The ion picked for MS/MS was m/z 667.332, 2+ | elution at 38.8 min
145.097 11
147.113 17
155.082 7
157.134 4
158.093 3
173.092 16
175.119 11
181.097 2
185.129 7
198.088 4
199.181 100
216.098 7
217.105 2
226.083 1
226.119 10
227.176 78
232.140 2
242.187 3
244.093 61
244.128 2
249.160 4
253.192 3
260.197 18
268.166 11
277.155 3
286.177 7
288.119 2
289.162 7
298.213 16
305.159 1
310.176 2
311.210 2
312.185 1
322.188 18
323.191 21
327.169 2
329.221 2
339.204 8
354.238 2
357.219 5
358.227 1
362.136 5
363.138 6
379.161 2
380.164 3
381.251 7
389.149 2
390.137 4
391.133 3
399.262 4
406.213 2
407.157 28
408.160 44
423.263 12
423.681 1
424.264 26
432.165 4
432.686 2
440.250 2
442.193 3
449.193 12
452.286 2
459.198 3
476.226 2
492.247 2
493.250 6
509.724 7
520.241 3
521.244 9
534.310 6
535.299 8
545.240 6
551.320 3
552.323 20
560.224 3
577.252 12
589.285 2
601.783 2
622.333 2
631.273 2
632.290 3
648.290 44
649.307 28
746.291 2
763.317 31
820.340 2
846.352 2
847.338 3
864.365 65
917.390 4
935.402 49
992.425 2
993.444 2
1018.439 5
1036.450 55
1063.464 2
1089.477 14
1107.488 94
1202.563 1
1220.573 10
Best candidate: ILATATDAQC[Carbamidomethyl]GGR - 99%
Formula: C53H92N18O20S | Monoisotopic mass: 1332.6456 Da | Intensity explained: 63% | Backbone bonds with an ion: 12 of 12 | From protein: 97 kDa heat shock protein (101745384, A0A8R2C6R9) | Location: 225-237 | Taxon: Bombyx mori | Measured neutral mass: 1332.649 Da | Residues the ladder does not order: none
Assigned peaks: 175.119 -> y1 +R, 232.140 -> y2 +G, 289.162 -> y3 +G, 449.193 -> y4 +C[Carbamidomethyl], 577.252 -> y5 +Q, 648.290 -> y6 +A, 763.317 -> y7 +D, 864.365 -> y8 +T, 432.686 -> y8++, 935.402 -> y9 +A, 1036.450 -> y10 +T, 1107.488 -> y11 +A, 1220.573 -> y12 +L, 227.176 -> b2 +IL, 298.213 -> b3 +A, 399.262 -> b4 +T, 158.093 -> y1-NH3, 432.165 -> y4-NH3, 560.224 -> y5-NH3, 746.291 -> y7-NH3, 846.352 -> y8-H2O, 847.338 -> y8-NH3, 423.681 -> y8-H2O++, 917.390 -> y9-H2O, 459.198 -> y9-H2O++, 1018.439 -> y10-H2O, 509.724 -> y10-H2O++, 1089.477 -> y11-H2O, 545.240 -> y11-H2O++, 1202.563 -> y12-H2O, 601.783 -> y12-H2O++, 381.251 -> b4-H2O, 452.286 -> b5-H2O, 199.181 -> a2, 145.097 -> int(AT-CO), 155.082 -> int(AT-H2O), 157.134 -> int(LA-CO), 173.092 -> int(AT), 185.129 -> int(LA), 226.119 -> int(ATA-H2O), 244.128 -> int(ATA), 268.166 -> int(LAT-H2O), 286.177 -> int(LAT), 288.119 -> int(ATD)

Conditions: Species of origin: Bombyx mori. Conditions of this sample: material: whole animal; time: pupa, day 3 post-pupation; stage: pupa. Proteins were cut into peptides with trypsin. Which instrument and fragmentation? Orbitrap Exploris 480 and HCD.